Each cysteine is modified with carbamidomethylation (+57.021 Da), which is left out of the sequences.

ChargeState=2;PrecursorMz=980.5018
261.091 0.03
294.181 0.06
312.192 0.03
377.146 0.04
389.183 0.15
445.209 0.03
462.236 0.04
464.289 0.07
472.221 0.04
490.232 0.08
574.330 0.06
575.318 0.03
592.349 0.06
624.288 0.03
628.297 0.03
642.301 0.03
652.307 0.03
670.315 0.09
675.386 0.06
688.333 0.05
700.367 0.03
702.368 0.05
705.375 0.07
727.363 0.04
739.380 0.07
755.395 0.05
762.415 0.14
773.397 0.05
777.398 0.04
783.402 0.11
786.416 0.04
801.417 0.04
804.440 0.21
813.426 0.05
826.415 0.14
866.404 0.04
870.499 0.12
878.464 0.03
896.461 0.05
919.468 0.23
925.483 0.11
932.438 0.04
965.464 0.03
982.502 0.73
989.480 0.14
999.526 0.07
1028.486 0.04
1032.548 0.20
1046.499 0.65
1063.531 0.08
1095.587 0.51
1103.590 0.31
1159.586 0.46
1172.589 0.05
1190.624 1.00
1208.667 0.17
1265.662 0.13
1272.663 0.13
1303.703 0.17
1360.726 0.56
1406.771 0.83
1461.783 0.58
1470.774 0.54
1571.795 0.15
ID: LGW(+31.99)TPTLLGYSM(+15.99)QGLFK
Reliability: good
Precursor error: +4.0 ppm
Matched intensity: 55%
Cleavages seen: 11 of 16
Protein: Phosphate carrier protein, putative (BN1205_029620, B9PRN1)
Residues: 242-258
Organism: Toxoplasma gondii
Observed mass: 1958.989 Da
Ions assigned: y2 = 294.181, int PTL = 312.192, int GW(+31.99)T = 377.146, b3 = 389.183, a4 = 462.236, y4 = 464.289, b4-H2O = 472.221, b4 = 490.232, y5-NH3 = 575.318, y5 = 592.349, b6-H2O = 670.315, y6-CH4SO = 675.386, b6 = 688.333, y6 = 739.380, y7-CH4SO = 762.415, b7-H2O = 783.402, y14++ = 786.416, b7 = 801.417, y7 = 826.415, y8-CH4SO = 925.483, y9-CH4SO = 982.502, y8 = 989.480, y9-H2O = 1028.486, y9 = 1046.499, y10-CH4SO = 1095.587, y10 = 1159.586, y11-CH4SO = 1208.667, y11 = 1272.663, y13-CH4SO = 1406.771, y13 = 1470.774

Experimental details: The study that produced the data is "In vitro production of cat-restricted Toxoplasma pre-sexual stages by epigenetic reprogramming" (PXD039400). Species in the dataset: Homo sapiens and Toxoplasma gondii RH. Protease for the digest: trypsin. Mass spectrometer: Q Exactive HF.